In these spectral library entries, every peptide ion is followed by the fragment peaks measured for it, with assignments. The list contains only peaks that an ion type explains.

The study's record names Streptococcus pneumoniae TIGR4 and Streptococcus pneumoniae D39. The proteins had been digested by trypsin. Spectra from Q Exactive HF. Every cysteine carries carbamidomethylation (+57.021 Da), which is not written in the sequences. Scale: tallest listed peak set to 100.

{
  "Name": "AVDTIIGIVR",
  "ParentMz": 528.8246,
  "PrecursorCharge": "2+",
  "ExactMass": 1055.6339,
  "data": [[86.097, 13, "immonium L/I"], [143.118, 100, "a2"], [158.095, 2, "y1-NH3"], [171.115, 49, "b2"], [175.119, 18, "y1"], [189.087, 4, "internal DT-CO"], [199.071, 3, "internal DT-H2O"], [217.081, 13, "internal DT"], [257.160, 8, "y2-NH3"], [274.185, 5, "y2"], [286.140, 9, "b3"], [312.156, 9, "internal DTI-H2O"], [330.168, 5, "internal DTI"], [369.175, 16, "b4-H2O"], [387.180, 12, "b4"], [444.295, 38, "y4"], [482.261, 6, "b5-H2O"], [540.347, 4, "y5-NH3"], [557.375, 68, "y5"], [670.457, 18, "y6"], [771.518, 16, "y7"], [886.531, 34, "y8"]]
}
Assignment confidence: very high, 99%

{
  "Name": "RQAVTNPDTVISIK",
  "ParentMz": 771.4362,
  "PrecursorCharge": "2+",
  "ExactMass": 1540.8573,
  "data": [[129.102, 44, "y1-H2O"], [130.086, 34, "y1-NH3"], [147.113, 72, "y1"], [260.200, 52, "y2"], [347.226, 87, "y3"], [460.310, 48, "y4"], [483.236, 48, "b9-H2O²⁺"], [492.248, 60, "b9²⁺"], [532.787, 51, "b10-H2O²⁺"], [670.362, 100, "b6"], [882.439, 65, "b8"], [965.487, 74, "b9-H2O"], [983.490, 86, "b9"], [1082.542, 62, "b10"], [1264.654, 43, "b12-H2O"], [1282.699, 31, "b12"]]
}
Assignment confidence: very high, 99%

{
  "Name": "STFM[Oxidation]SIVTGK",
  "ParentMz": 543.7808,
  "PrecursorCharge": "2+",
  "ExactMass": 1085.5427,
  "data": [[84.081, 11, "immonium K-NH3"], [86.097, 100, "immonium L/I"], [120.081, 70, "immonium F"], [129.103, 17, "y1-H2O"], [130.087, 10, "y1-NH3"], [147.113, 14, "y1"], [161.092, 12, "a2"], [173.129, 7, "internal SI-CO"], [189.087, 10, "b2"], [201.123, 10, "internal SI"], [204.133, 33, "y2"], [305.184, 25, "y3"], [404.247, 16, "y4"], [604.359, 21, "y6"]]
}
Assignment confidence: very high, 99%